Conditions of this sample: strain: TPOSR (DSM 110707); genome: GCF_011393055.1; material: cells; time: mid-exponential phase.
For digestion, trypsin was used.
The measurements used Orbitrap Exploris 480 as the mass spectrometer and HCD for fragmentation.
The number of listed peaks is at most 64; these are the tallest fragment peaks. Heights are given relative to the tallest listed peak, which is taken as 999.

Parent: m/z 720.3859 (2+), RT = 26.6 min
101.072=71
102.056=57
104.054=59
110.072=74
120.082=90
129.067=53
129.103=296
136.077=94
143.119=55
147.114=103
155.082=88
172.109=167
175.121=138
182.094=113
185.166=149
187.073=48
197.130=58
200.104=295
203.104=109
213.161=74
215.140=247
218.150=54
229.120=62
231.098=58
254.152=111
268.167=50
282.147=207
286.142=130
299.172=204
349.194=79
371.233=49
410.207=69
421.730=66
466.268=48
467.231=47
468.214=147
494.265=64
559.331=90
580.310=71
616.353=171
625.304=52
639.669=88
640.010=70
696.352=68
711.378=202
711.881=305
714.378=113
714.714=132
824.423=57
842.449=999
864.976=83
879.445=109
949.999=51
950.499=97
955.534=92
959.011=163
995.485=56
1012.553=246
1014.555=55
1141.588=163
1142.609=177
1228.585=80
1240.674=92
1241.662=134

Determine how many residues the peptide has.
Its length is 14 residues.

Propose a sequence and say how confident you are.
QAVEGLPEGPIMAK
How sure: 99%

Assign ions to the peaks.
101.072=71 a1
102.056=57 imm. E
104.054=59 imm. M
110.072=74 ?
120.082=90 ?
129.067=53 ?
129.103=296 y1-H2O
136.077=94 ?
143.119=55 ?
147.114=103 y1
155.082=88 int. GP
172.109=167 a2
175.121=138 ?
182.094=113 b2-H2O
185.166=149 ?
187.073=48 int. EG
197.130=58 ?
200.104=295 b2
203.104=109 ?
213.161=74 ?
215.140=247 ?
218.150=54 y2
229.120=62 int. VE
231.098=58 ?
254.152=111 ?
268.167=50 int. GLP
282.147=207 b3-NH3
286.142=130 int. VEG
299.172=204 b3
349.194=79 y3
371.233=49 ?
410.207=69 b4-H2O
421.730=66 y8++
466.268=48 ?
467.231=47 b5-H2O
468.214=147 b5-NH3
494.265=64 int. PEGPI
559.331=90 y5
580.310=71 b6-H2O
616.353=171 y6
625.304=52 int. PEGPIM
639.669=88 ?
640.010=70 ?
696.352=68 ?
711.378=202 p-H2O++
711.881=305 p-NH3++
714.378=113 ?
714.714=132 ?
824.423=57 b8
842.449=999 y8
864.976=83 ?
879.445=109 ?
949.999=51 ?
950.499=97 ?
955.534=92 y9
959.011=163 ?
995.485=56 ?
1012.553=246 y10
1014.555=55 ?
1141.588=163 y11
1142.609=177 ?
1228.585=80 ?
1240.674=92 y12
1241.662=134 ?

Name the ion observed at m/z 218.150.
mz=218.150; ion=y2; description=the last 2 residues (AK), charge 1+

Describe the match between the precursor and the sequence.
Expected m/z 720.3818; deviation +5.7 ppm.

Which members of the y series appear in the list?
y1, y2, y3, y5, y6, y8, y9, y10, y11 and y12.

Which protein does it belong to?
NADH-quinone oxidoreductase subunit D (nuoD, A0A1M6KVT4, Desulfofundulus thermosubterraneus), residues 272 to 285.